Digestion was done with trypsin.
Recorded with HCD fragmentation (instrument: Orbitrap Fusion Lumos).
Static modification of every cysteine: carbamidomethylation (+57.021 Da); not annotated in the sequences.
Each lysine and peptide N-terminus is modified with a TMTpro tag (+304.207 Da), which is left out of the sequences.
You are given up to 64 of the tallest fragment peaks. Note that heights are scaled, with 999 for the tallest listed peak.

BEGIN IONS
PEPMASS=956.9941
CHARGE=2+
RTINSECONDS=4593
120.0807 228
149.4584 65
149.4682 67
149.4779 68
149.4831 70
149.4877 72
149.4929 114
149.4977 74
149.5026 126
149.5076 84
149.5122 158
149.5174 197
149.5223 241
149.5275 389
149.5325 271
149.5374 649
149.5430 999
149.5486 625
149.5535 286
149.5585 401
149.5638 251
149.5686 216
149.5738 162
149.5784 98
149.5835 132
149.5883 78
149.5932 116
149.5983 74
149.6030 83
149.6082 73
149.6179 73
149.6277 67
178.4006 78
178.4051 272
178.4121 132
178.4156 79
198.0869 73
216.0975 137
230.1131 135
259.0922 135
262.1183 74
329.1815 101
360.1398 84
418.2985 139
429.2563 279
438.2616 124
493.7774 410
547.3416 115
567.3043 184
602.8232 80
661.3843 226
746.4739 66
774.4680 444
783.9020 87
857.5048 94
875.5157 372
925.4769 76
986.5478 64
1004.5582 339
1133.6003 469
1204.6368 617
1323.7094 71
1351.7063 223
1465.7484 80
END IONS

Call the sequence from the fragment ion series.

The uncharged mass of the precursor at m/z 956.9941 (2+) is 1911.974 Da.

In the b series, reading runs from the N-terminus and begins at a proton (1.007):
b1 418.2985: +417.2912 = L/I with the terminal +304.21
b2 547.3416: +129.0431 = E
b3 661.3843: +114.0427 = N
b4 774.4680: +113.0837 = L/I
b5 875.5157: +101.0477 = T
b6 1004.5582: +129.0425 = E
b7 1133.6003: +129.0421 = E
b8 1204.6368: +71.0365 = A
b9 1351.7063: +147.0695 = F
b10 1465.7484: +114.0421 = N
From the final b ion to the whole peptide (MH+ minus water): 429.22 = a gap (residues unknown)

Putting the steps together: LENLTEEAFN<429.22>. This is not a full sequence. Each L may be isoleucine.

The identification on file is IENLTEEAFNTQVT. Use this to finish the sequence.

429.22 Da is TQVT, whose residues add up to 429.222.
Its calculated mass is 1911.975 Da, and the precursor gives 1911.974.

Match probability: 99%
Matched peaks: 120.0807 (immonium F); 329.1815 (y(3)-H2O); 360.1398 (internal-TEE); 418.2985 (b(1)); 547.3416 (b(2)); 661.3843 (b(3)); 746.4739 (a(4)); 774.4680 (b(4)); 857.5048 (b(5)-H2O); 875.5157 (b(5)); 986.5478 (b(6)-H2O); 1004.5582 (b(6)); 1133.6003 (b(7)); 1204.6368 (b(8)); 1323.7094 (a(9)); 1351.7063 (b(9)); 1465.7484 (b(10))